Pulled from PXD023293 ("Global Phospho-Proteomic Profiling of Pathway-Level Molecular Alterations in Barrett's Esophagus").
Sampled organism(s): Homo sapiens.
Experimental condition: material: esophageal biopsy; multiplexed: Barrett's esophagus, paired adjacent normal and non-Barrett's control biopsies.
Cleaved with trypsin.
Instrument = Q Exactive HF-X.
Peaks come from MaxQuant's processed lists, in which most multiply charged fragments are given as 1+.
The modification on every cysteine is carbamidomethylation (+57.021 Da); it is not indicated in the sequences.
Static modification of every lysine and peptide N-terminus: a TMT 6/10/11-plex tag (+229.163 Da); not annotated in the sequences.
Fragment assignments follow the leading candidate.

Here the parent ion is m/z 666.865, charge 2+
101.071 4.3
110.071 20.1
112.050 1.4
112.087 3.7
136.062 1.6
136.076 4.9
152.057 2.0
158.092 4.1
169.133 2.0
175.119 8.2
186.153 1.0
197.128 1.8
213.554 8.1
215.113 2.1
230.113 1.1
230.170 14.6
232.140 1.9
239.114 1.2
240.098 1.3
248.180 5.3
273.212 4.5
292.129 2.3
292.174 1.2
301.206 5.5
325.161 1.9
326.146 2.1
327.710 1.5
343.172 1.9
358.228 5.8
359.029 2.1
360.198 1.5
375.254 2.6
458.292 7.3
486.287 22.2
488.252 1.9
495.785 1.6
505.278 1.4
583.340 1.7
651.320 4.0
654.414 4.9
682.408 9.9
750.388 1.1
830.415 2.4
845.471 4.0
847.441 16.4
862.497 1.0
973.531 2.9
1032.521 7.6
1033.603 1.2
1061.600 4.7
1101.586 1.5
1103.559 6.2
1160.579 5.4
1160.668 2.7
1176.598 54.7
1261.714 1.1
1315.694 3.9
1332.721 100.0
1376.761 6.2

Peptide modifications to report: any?
No modifications to list.

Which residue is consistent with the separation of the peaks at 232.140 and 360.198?
The interval measures 128.058 and matches glutamine (Q), residue mass 128.059.

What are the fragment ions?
{"y1 +R": 175.12, "y2 +G": 232.14, "y3 +Q": 360.20, "y4 +Q": 488.25, "y5 +Y": 651.32, "y6 +V": 750.39, "y7 +P": 847.44, "y9 +GQ": 1032.52, "b1 +A": 301.21, "b2 +G": 358.23, "b3 +Q": 486.29, "b4 +P": 583.34, "b5 +V": 682.41, "b6 +Y": 845.47, "b7 +Q": 973.53, "b8 +Q": 1101.59, "y1-17": 158.09, "y2-17": 215.11, "y3-17": 343.17, "y7-17": 830.42, "a1": 273.21, "a3": 458.29, "a5": 654.41, "precursor": 1332.72, "imm. Q": 101.07, "imm. R-17": 112.09, "imm. Y": 136.08, "whole tag": 230.17}

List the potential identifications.
AGQPVYQQGR
Confidence: 99%

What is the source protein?
[F-actin]-monooxygenase MICAL1 (MICAL1, Q8TDZ2), residues 71 to 80.

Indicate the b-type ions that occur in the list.
b1, b2, b3, b4, b5, b6, b7 and b8.

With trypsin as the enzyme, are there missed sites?
No missed sites.